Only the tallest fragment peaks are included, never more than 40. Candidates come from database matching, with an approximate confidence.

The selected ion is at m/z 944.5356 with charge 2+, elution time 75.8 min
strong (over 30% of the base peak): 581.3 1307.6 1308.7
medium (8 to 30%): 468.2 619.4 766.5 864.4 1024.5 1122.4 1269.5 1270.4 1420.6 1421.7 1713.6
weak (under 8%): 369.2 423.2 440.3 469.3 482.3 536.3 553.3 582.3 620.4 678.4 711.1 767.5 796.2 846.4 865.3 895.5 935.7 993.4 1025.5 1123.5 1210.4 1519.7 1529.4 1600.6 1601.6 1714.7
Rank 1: ALLAVLPSVEEFPYAIR
Reliability: almost certain, 99%
Chemical formula: C90H142N20O24
Intensity explained: 93%
Backbone bonds with an ion: 11 of 16
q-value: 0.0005
From protein: Polyribonucleotide nucleotidyltransferase (pnp, A0A1M6CEG3)
Observed mass: 1887.057 Da
Residues whose order the peaks leave open: A1-A4, S8-V9, P13-Y14
Ion assignments: 619.4 is y5, 766.5 is y6, 895.5 is y7, 1024.5 is y8, 1210.4 is y10, 1307.6 is y11, 1420.6 is y12, 711.1 is y12(2+), 1519.7 is y13, 369.2 is b4, 468.2 is b5, 581.3 is b6, 678.4 is b7, 864.4 is b9, 993.4 is b10, 1122.4 is b11, 1269.5 is b12, 1529.4 is b14, 1600.6 is b15, 1713.6 is b16, 846.4 is b9-H2O, 440.3 is a5, 469.3 is b5 13C, 582.3 is b6 13C, 620.4 is y5 13C, 767.5 is y6 13C, 865.3 is b9 13C, 1025.5 is y8 13C, 1270.4 is b12 13C, 1308.7 is y11 13C, 1421.7 is y12 13C, 1601.6 is b15 13C, 1714.7 is b16 13C

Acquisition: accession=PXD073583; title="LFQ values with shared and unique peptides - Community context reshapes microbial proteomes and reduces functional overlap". Synthetic consortia of gut-derived bacteria were grown as single cultures, pairwise cultures and four-member communities in YCFA medium with wheat straw fiber or fructose as the carbon source. Proteomes of cell pellets and supernatants were profiled to test how community partners, versus carbon source, shape each species' protein abundance and functional overlap. The sample: medium: YCFA medium. Digestion: trypsin. The experiment used CID for fragmentation. Fragment m/z values are accurate only to about 0.5.